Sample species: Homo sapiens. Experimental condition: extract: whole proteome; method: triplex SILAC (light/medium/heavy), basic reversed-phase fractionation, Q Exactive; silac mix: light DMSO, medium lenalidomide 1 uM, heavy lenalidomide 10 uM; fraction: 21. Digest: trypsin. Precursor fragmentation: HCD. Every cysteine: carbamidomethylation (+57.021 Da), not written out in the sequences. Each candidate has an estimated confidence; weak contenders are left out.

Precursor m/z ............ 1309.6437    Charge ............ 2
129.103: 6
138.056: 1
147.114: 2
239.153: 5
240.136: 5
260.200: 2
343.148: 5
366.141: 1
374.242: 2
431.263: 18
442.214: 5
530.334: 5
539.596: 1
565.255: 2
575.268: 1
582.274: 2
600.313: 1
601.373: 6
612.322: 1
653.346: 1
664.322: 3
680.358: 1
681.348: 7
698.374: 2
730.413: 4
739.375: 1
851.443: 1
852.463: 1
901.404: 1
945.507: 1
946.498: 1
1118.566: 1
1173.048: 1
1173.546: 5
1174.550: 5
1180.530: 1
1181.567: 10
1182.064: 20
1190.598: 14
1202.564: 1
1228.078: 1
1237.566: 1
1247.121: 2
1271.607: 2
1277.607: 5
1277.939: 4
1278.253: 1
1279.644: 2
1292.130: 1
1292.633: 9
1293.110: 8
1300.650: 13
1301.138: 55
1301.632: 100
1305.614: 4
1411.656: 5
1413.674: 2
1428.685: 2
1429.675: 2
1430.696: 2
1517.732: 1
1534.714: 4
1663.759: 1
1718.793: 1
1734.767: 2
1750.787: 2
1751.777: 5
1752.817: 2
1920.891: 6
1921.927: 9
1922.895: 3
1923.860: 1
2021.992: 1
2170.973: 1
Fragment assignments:
1301.63 p-NH3 2+ isotope
1301.14 p-NH3 2+
1182.06 y23 2+ isotope
431.26 y4
1190.60 y12
1300.65 p-H2O 2+
1181.57 y23 2+
681.35 b6-NH3
601.37 y6
1920.89 y19
129.10 y1-H2O
343.15 PMN internal
1411.66 b13-NH3
1174.55 y12-NH3 isotope
239.15 b2-H2O
530.33 y5
442.21 PMNV internal
1173.55 y12-NH3
240.14 b2-NH3
1305.61 y13
1534.71 y15
730.41 y7
1750.79 y17
698.37 b6
582.27 b5-NH3
1428.69 b13
260.20 y2
374.24 y3
147.11 y1
945.51 y9
2170.97 b21-NH3
1228.08 b24-NH3 2+
1663.76 y16
680.36 b6-H2O
1173.05 y23-NH3 2+
851.44 b8-NH3
612.32 PMNVGL internal
Sequences that fit:
1) QKPMNVGLSETQN(+0.98)GGMSQEAVGNIK | 99%
Modifications: deamidation on N13
Formula: C107H180N32O40S2
Measured neutral mass: 2617.273 Da
Residues whose order the peaks leave open: Q1-K2, P3-V6, G7-L8, T11-Q12, G14-M16, S17-Q18